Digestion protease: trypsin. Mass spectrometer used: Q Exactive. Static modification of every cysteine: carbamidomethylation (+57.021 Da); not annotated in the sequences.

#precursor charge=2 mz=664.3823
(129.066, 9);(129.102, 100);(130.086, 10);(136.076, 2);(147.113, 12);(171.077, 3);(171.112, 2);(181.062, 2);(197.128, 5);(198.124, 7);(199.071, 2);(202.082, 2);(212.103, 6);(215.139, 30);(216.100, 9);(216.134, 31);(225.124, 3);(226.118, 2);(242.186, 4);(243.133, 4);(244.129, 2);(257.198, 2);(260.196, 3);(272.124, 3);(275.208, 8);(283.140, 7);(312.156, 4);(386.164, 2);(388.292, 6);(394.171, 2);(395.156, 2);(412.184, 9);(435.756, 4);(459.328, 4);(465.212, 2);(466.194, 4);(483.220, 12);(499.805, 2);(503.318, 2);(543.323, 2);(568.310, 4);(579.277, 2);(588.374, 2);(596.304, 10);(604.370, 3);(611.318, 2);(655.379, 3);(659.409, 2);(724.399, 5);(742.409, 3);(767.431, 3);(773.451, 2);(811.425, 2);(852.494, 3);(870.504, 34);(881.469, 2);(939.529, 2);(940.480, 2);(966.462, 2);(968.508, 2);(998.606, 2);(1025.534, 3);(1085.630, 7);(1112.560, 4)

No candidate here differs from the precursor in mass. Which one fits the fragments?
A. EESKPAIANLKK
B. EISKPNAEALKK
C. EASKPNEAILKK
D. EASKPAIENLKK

Choice B, EISKPNAEALKK.

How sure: very high, 99%
Annotated peaks: [(147.113, "y1"), (275.208, "y2"), (388.292, "y3"), (459.328, "y4"), (588.374, "y5"), (659.409, "y6"), (773.451, "y7"), (870.504, "y8"), (435.756, "y8++"), (998.606, "y9"), (499.805, "y9++"), (1085.630, "y10"), (543.323, "y10++"), (243.133, "b2"), (940.480, "b9"), (129.102, "y1-H2O"), (130.086, "y1-NH3"), (257.198, "y2-H2O"), (852.494, "y8-H2O"), (225.124, "b2-H2O"), (312.156, "b3-H2O"), (215.139, "a2"), (655.379, "prec-H2O++"), (272.124, "AEA internal"), (283.140, "PNA internal"), (412.184, "PNAE internal"), (483.220, "PNAEA internal"), (596.304, "PNAEAL internal")]
Further peaks fit a co-eluting peptide: TNSGSNYTDKLK, 2+, precursor 664.33. Ions: b2 216.100, y2 260.196, y4 503.318, y5 604.370, y6 767.431, y7 881.469, y8 968.508, y10 1112.560